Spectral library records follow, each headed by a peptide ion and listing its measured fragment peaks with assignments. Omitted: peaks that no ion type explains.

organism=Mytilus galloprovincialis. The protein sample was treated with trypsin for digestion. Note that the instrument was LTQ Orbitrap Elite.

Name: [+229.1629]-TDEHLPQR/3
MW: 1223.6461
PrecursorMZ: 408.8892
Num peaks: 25
101.070 30 Imm-Q
102.054 34 Imm-E
110.071 999 Imm-H
158.092 27 y1-NH3
175.119 233 y1
198.123 26 internal PQ-CO
211.144 22 internal LP
223.154 18 internal HL-CO
226.118 86 internal PQ
230.170 79 cleaved tag
249.098 30 internal EH-H2O
251.150 25 internal HL
267.108 32 internal EH
286.150 32 y2-NH3
303.178 50 y2
331.217 34 b1
382.218 37 y3-H2O
383.203 128 y3-NH3
400.230 603 y3
446.244 449 b2
513.313 195 y4
547.291 372 a3
575.287 723 b3
684.350 83 a4
712.347 76 b4
Certainty: 99%

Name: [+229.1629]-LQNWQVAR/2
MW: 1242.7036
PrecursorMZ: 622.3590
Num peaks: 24
101.071 165 Imm-Q
158.092 121 y1-NH3
175.119 547 y1
229.129 121 y2-NH3
230.170 999 cleaved tag
246.156 104 y2
315.259 242 a1
343.254 171 b1
429.186 100 internal QNW
456.254 62 y4-NH3
471.312 270 b2
473.280 71 y4
557.361 86 a3
585.355 870 b3
659.357 107 y5
743.438 266 a4
756.378 117 y6-NH3
771.435 473 b4
773.402 238 y6
871.496 85 a5
884.432 114 y7-NH3
899.495 309 b5
901.462 465 y7
998.552 112 b6
Certainty: 99%